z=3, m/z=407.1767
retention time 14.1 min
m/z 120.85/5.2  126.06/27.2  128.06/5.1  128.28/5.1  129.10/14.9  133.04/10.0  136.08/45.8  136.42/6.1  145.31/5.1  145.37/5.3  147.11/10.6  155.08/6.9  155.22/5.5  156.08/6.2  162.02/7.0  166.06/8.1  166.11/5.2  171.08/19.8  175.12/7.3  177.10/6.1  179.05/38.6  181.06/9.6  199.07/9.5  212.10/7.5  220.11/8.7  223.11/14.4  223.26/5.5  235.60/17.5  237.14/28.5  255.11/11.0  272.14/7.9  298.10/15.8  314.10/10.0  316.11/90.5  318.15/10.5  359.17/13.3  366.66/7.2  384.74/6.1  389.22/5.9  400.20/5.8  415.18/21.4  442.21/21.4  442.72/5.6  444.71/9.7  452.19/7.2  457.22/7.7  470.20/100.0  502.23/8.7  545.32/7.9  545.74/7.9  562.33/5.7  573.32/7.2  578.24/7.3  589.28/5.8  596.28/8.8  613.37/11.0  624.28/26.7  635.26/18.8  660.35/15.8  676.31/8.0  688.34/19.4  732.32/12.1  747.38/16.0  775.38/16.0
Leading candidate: ESDRPGYVHC[Carbamidomethyl]
Certainty: high
Modifications: carbamidomethylation on C10; Theoretical neutral mass: 1218.5088 Da; Precursor error: -0.4 ppm; Matched intensity: 59%; From protein: 50S ribosomal protein L17 (rplQ, Q1Q167); Residues: 63-72; Species: Kuenenia stuttgartiensis; Neutral mass: 1218.508 Da
Annotation: 179.05 y1; 316.11 y2; 415.18 y3; 578.24 y4; 635.26 y5; 732.32 y6; 366.66 y6^2+; 444.71 y7^2+; 502.23 y8^2+; 545.74 y9^2+; 298.10 y2-H2O; 199.07 b2-H2O; 314.10 b3-H2O; 470.20 b4-H2O; 235.60 b4-H2O^2+; 624.28 b6-H2O; 155.08 int. PG; 237.14 int. VH; 272.14 int. DR; 318.15 int. PGY; 359.17 int. SDR; 400.20 int. YVH; 457.22 int. GYVH; 133.04 imm(C(cam)); 136.08 imm(Y)

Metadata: In terms of species, the sample is from Candidatus Kuenenia stuttgartensis. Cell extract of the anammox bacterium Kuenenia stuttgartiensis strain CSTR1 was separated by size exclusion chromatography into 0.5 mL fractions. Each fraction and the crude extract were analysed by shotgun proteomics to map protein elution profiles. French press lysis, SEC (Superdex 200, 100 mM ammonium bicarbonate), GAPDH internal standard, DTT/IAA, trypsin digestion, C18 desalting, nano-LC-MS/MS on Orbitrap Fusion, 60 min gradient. The sample: run type: fraction series; strain: CSTR1; material: cell extract; extract: size exclusion fraction F3 (0.5 mL); fraction: F3. Digestion enzyme: trypsin. Instrument: Orbitrap Fusion; fragmentation: HCD.